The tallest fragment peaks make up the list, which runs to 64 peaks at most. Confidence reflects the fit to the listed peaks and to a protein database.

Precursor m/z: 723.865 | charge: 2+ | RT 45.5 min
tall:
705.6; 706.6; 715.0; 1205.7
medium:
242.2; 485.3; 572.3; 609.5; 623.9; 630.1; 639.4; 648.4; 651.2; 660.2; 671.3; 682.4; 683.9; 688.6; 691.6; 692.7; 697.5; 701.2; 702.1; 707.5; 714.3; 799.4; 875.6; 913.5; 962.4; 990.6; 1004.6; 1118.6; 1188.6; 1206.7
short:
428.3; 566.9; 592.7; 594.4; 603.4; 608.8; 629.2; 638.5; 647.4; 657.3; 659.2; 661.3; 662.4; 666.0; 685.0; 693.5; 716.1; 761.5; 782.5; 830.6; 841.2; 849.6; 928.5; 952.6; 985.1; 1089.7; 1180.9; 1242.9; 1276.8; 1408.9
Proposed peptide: [Carbamidomethyl]-LASNENLYGPSPK - 0.75
Precursor neutral mass: 1445.715 Da
Labelled peaks:
428.3  y4+
485.3  y5+
648.4  y6+
761.5  y7+
875.6  y8+
1004.6  y9+
1118.6  y10+
1205.7  y11+
603.4  y11++
1276.8  y12+
242.2  b2+
572.3  b5+
799.4  b7+
962.4  b8+
1188.6  y11-NH3+
594.4  y11-H2O++
630.1  y12-H2O++
782.5  b7-NH3+
715.0  prec-H2O++
1206.7  y11+ 13C

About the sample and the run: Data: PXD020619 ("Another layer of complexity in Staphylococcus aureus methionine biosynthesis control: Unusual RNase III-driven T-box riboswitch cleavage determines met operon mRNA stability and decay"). The sample comes from Staphylococcus aureus subsp. aureus str. Newman. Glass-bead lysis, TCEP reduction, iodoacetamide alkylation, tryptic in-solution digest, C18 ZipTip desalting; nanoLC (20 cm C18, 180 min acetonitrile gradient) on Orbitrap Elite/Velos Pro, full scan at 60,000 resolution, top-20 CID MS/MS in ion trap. Digestion of the proteins employed trypsin. Spectra were acquired by CID fragmentation. Fragments were measured at unit resolution, so match them within 0.5 m/z.